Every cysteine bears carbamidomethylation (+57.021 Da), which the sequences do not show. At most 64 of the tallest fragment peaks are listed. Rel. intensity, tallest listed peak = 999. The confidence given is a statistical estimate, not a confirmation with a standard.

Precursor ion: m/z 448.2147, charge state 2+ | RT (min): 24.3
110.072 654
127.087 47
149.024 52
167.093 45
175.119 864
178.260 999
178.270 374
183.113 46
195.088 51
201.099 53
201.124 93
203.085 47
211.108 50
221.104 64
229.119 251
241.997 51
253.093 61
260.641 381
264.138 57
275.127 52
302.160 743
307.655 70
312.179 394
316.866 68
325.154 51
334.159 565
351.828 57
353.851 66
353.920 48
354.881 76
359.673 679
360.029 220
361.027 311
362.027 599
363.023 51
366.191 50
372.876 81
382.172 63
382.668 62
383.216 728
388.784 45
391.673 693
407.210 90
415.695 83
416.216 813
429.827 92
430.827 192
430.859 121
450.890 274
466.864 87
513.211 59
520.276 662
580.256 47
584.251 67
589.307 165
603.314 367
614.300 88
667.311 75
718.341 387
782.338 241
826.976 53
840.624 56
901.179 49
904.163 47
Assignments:
175.12	y1
312.18	y2
383.22	y3
520.28	y4
260.64	y4(2+)
667.31	y5
334.16	y5(2+)
782.34	y6
391.67	y6(2+)
229.12	b2
513.21	b4
584.25	b5
366.19	y3-NH3
603.31	y5-CH4SO
302.16	y5-CH4SO(2+)
718.34	y6-CH4SO
359.67	y6-CH4SO(2+)
382.67	y6-H2O(2+)
211.11	b2-H2O
201.12	a2
416.22	p-CH4SO(2+)
110.07	H immonium
Leading candidate: IDM[Oxidation]HAHR
Estimated probability: 99%
Matched intensity: 63%
Protein match: Isomerase protein (RHE_PF00229, Q2JZ67)
Position in protein: 156-162
Observed mass: 894.415 Da

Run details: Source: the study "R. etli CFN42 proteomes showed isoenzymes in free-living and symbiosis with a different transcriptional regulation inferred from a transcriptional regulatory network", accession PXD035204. Organism: Rhizobium etli CFN 42. Protease used: trypsin. Fragment spectra were generated by HCD and measured on LTQ.